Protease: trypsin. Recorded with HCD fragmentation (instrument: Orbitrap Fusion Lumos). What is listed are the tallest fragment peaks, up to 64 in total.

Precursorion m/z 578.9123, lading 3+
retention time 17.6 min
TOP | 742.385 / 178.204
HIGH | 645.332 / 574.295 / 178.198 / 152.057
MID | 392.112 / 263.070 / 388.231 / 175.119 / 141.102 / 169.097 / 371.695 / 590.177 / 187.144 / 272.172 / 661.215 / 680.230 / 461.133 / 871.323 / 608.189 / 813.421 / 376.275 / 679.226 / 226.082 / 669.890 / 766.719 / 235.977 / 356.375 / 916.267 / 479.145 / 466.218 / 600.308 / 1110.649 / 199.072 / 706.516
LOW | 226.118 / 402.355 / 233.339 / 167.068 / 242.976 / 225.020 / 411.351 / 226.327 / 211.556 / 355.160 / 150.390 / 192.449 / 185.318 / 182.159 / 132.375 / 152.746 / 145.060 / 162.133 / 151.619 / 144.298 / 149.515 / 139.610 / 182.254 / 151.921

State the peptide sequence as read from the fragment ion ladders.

The precursor has m/z 578.9123 and charge 3+, which gives a neutral mass of 1733.715 Da.

Reading the y ions from the C-terminus, with water plus a proton (19.018) as the start:
y1 175.119: +156.101 = R
y ion 388.231: +213.112 = a gap, perhaps G + R, or N + V
y ion 574.295: +186.064 = a gap, perhaps W, or A + D, or E + G
y ion 645.332: +71.037 = A
y ion 742.385: +97.053 = P
y ion 813.421: +71.036 = A
The last y ion falls 921.30 short of MH+, which corresponds to a gap that this step does not resolve

Here is the b series, read from the N-terminus and starting from a proton (1.007):
b2 263.070: +262.063 = a gap, perhaps D + M(+15.99), or M + M
b3 392.112: +129.042 = E
b4 479.145: +87.033 = S
b5 608.189: +129.044 = E
b6 679.226: +71.037 = A

Across the two ladders, b 679.226 to the complement of y 813.421: 243.08 = a gap, perhaps D + Q, or E + N, or G + W

That gives [gap 262.063]ESEA[gap 243.08]APA[gap 186.064][gap 213.112]R; these steps do not settle the rest.

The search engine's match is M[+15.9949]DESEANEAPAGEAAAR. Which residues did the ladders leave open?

M[+15.9949]D accounts for the 262.063 gap (calc. 262.062).
NE accounts for the 243.08 gap (calc. 243.086).
GE accounts for the 186.064 gap (calc. 186.064).
AAA accounts for the 213.112 gap (calc. 213.111).
Calculated mass 1733.716 Da; observed 1733.715 Da.

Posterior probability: 99%
Peak assignments: 141.102 int AP-CO, 169.097 int AP, 175.119 y1+, 199.072 b2-CH4SO+, 226.118 int PAG, 263.070 b2+, 355.160 int PAGE, 371.695 y8++, 388.231 y4+, 392.112 b3+, 461.133 b4-H2O+, 479.145 b4+, 574.295 y6+, 590.177 b5-H2O+, 608.189 b5+, 645.332 y7+, 661.215 b6-H2O+, 679.226 b6+, 742.385 y8+, 813.421 y9+